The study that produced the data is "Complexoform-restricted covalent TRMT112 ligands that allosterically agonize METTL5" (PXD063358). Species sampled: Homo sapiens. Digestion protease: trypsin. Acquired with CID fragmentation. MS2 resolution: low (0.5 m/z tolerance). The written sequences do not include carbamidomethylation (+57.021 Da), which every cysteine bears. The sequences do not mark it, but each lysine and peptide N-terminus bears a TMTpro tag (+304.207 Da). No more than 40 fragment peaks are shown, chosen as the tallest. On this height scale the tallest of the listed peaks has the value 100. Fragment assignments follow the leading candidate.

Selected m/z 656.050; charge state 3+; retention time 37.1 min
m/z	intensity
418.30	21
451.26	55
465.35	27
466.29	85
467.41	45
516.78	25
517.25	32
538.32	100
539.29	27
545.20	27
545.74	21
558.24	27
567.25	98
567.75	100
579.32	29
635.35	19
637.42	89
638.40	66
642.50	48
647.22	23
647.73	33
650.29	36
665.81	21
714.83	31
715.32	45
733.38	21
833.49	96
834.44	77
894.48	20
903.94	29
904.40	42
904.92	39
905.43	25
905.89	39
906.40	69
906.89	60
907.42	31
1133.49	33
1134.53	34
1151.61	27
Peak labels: {"y1 +K": 451.26, "y2 +S": 538.32, "y3 +V": 637.42, "y5 +PV": 833.49, "b6²⁺": 517.25, "b7 +T": 1133.49, "b7²⁺": 567.75, "b9²⁺ +PV": 665.81, "b10²⁺ +V": 715.32, "b7-H2O²⁺ or b2-NH3": 558.24, "precursor-H2O³⁺": 650.29, "y2 iso1": 539.29}
Possible sequences:
  RNSCPLTPVVSK - strong
Chemical formula: C73[13C]14H150N20[15N]4O24S | Calculated monoisotopic mass: 1965.1327 Da | Explained intensity: 37% | Bond coverage: 5 of 11 | From protein: rRNA methyltransferase 1, mitochondrial (MRM1, Q6IN84) | Protein's organism: Homo sapiens | Order not shown by the fragments: R1-L6, P8-V9